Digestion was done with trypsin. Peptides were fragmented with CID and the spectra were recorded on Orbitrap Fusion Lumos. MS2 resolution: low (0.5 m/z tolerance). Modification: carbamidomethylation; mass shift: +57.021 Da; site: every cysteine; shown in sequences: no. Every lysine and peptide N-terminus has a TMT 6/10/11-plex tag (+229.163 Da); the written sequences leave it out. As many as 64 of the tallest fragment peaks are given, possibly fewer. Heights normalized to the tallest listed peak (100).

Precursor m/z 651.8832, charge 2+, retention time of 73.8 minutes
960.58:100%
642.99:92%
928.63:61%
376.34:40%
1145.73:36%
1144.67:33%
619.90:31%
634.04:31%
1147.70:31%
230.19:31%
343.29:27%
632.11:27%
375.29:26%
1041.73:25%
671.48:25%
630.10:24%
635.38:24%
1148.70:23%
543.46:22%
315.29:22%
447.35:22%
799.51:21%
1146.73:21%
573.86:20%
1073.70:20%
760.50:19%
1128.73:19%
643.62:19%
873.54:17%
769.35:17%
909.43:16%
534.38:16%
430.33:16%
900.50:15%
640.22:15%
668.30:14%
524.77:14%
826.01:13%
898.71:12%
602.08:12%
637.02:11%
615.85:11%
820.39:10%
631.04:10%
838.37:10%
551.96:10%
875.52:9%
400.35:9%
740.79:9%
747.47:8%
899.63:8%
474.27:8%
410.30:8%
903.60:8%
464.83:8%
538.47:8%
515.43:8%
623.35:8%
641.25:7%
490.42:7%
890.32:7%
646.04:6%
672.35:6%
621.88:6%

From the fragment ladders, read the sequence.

With a charge of 2+, the precursor at m/z 651.8832 amounts to 1301.752 Da as a neutral molecule.

y ladder from the C-terminus, baseline water + proton = 19.018:
y? 375.29: +356.27 = a gap, left open
y? 760.50: +385.21 = a gap, left open
y? 873.54: +113.04 = L/I
y? 960.58: +87.04 = S
Final y -> MH+: 342.18 = L/I with the terminal +229.16

The b-ion series, read from the N-terminus, with a start of 1.007 (one proton):
b1 343.29: +342.28 = L/I with the terminal +229.16
b2 430.33: +87.04 = S
b3 543.46: +113.13 = L/I
b4 671.48: +128.02 = Q
b5 799.51: +128.03 = Q
b6 928.63: +129.12 = E
b7 1041.73: +113.10 = L/I
b8 1128.73: +87.00 = S
From the last b ion up to MH+ less water: 156.02 = R

The matched peptide is ISLQQELSR, calculated mass 1301.751 Da. The mass differences alone cannot distinguish L from I.

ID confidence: near certain
Annotated peaks: a1 (315.29); b1 (343.29); y3 (375.29); b2 (430.33); a3 (515.43); b3 (543.46); precursor-H2O²⁺ (642.99); b4 (671.48); b4 13C (672.35); y6 (760.50); b5 (799.51); y7 (873.54); b6 (928.63); y8 (960.58); b7 (1041.73); b8 (1128.73)